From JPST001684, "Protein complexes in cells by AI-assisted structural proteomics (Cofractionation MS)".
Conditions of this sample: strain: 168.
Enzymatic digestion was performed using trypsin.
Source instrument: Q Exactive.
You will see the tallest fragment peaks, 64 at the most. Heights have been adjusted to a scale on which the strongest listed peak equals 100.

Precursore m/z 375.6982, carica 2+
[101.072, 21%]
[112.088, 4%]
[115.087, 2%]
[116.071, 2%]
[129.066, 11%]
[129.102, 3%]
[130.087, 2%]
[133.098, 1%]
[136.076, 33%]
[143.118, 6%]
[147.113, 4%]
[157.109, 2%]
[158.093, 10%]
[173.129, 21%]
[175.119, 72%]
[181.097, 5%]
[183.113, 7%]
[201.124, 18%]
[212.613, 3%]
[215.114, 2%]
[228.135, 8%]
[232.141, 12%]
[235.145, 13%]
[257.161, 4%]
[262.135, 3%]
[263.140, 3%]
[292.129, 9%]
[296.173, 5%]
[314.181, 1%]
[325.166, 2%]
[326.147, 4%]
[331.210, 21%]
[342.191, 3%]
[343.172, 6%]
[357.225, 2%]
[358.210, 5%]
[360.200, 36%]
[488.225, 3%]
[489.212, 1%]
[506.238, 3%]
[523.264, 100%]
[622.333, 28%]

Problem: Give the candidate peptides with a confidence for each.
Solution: GAVYQGR
Match confidence: 99%

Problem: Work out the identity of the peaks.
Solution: 523.264 = y4; 175.119 = y1; 360.200 = y3; 136.076 = Imm-Y; 622.333 = y5; 101.072 = a2; 235.145 = int(VY-28); 232.141 = y2; 129.066 = b2; 158.093 = y1-17; 292.129 = int(YQ); 228.135 = b3; 343.172 = y3-17; 112.088 = Imm-R-17; 506.238 = y4-17; 263.140 = int(VY); 262.135 = y4^2; 342.191 = y3-18; 215.114 = y2-17; 157.109 = y1-18

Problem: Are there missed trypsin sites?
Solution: No.

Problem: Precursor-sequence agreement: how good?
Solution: Computed m/z 375.6983, giving -0.3 ppm error.

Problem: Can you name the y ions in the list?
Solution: y1, y2, y3, y4 and y5.